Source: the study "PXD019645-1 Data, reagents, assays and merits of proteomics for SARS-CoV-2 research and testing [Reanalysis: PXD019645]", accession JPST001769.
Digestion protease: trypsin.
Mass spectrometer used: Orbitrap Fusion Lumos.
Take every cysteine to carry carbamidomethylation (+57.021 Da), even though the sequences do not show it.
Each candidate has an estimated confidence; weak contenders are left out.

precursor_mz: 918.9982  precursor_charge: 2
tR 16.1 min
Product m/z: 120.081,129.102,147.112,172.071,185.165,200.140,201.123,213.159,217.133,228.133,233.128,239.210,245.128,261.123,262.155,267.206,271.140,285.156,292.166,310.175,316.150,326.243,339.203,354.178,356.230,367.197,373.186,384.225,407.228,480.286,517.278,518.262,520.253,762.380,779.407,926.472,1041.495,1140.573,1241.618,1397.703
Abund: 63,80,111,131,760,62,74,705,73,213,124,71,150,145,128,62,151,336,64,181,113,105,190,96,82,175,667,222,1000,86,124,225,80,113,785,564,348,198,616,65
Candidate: IVLNGVTVDFPFQPYK
How sure: 99%
Chemical formula: C89H133N19O23 | Monoisotopic mass: 1835.9822 Da | Precursor error: -0.2 ppm | Explained intensity: 91% | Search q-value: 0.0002 | Order not shown by the fragments: I1-V2, G5-V6, P11-Q13
Explained peaks:
| m/z | ion |
|---|---|
| 120.081 | F immonium |
| 129.102 | y1-H2O |
| 147.112 | y1 |
| 172.071 | int(NG) |
| 185.165 | a2 |
| 200.140 | int(LN-CO) |
| 201.123 | int(VT) |
| 213.159 | b2 |
| 217.133 | int(FP-CO) |
| 228.133 | int(LN) |
| 233.128 | int(PY-CO) |
| 245.128 | int(FP) |
| 261.123 | int(PY) |
| 271.140 | int(NGV) |
| 285.156 | int(LNG) |
| 292.166 | y2-H2O |
| 310.175 | y2 |
| 316.150 | int(TVD) |
| 326.243 | b3 |
| 373.186 | int(PFQ) |
| 384.225 | int(VLNG) |
| 407.228 | y3 |
| 517.278 | y4-H2O |
| 518.262 | y4-NH3 |
| 520.253 | int(FPFQ) |
| 762.380 | y6-NH3 |
| 779.407 | y6 |
| 926.472 | y7 |
| 1041.495 | y8 |
| 1140.573 | y9 |
| 1241.618 | y10 |
| 1397.703 | y12 |